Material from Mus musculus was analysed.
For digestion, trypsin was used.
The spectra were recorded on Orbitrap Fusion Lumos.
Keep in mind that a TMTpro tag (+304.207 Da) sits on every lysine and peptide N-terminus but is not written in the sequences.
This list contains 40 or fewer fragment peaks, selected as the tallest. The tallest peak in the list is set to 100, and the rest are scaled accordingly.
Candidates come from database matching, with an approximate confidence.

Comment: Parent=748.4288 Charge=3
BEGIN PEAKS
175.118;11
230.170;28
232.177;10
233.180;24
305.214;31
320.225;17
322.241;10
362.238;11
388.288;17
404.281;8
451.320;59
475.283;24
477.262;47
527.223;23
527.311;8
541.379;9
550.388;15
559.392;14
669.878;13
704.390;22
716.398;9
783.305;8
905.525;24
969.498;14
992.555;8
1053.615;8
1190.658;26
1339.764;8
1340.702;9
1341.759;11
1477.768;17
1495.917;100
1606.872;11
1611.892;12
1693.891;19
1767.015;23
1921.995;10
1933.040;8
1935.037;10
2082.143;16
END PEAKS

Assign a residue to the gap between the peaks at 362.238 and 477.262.
gap=115.024; residue=asparagine (N) with deamidation; residue mass=115.027

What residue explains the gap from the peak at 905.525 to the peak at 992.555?
The spacing of 87.030 matches serine (S), whose residue mass is 87.032.

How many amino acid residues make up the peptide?
It contains 13 residues.

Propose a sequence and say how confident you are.
GN[Deamidated]GSKPTSPEEVK (prob. 99%)

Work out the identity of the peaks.
m/z 451.320: y1
m/z 550.388: y2
m/z 905.525: y5
m/z 992.555: y6
m/z 1190.658: y8
m/z 1767.015: y11
m/z 362.238: b1
m/z 477.262: b2
m/z 1053.615: b5
m/z 527.311: b5++
m/z 669.878: b8++
m/z 1693.891: b11
m/z 305.214: whole tag

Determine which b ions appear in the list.
b1, b2, b5, b8 and b11.